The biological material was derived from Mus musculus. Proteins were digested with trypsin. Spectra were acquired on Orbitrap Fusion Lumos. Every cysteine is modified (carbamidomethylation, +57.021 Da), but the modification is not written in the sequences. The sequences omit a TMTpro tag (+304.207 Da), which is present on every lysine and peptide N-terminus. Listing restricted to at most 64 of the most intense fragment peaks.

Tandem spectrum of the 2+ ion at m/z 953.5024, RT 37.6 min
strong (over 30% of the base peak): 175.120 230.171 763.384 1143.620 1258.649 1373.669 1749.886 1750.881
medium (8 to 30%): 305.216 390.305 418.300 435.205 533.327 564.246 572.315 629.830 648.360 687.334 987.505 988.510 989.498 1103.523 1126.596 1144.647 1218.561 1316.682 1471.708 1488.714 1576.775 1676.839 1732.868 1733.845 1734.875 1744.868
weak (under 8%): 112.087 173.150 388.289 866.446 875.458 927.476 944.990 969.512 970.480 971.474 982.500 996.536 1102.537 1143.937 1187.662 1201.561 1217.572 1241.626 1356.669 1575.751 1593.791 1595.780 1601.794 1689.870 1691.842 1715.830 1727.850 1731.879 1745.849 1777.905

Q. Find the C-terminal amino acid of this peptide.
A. R, arginine.

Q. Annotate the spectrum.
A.
  112.087 immonium R-NH3
  175.120 y1
  305.216 intact tag
  390.305 a1
  418.300 b1
  435.205 y3
  533.327 b2
  564.246 y4
  572.315 y6++
  629.830 y7++
  648.360 b3
  687.334 y8++
  763.384 b4
  866.446 b9++
  944.990 precursor-NH3++
  996.536 y5
  1126.596 y6-NH3
  1143.620 y6
  1241.626 y7-NH3
  1258.649 y7
  1356.669 y8-NH3
  1373.669 y8
  1488.714 y9
  1731.879 b9

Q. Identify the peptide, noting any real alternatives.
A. LDDDFKEMER
Assignment confidence: confident

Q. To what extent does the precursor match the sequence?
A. Computed m/z 953.4972, giving +5.4 ppm error.

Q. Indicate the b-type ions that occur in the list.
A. b1, b2, b3, b4 and b9.

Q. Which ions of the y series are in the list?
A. y1, y3, y4, y5, y6, y7, y8 and y9.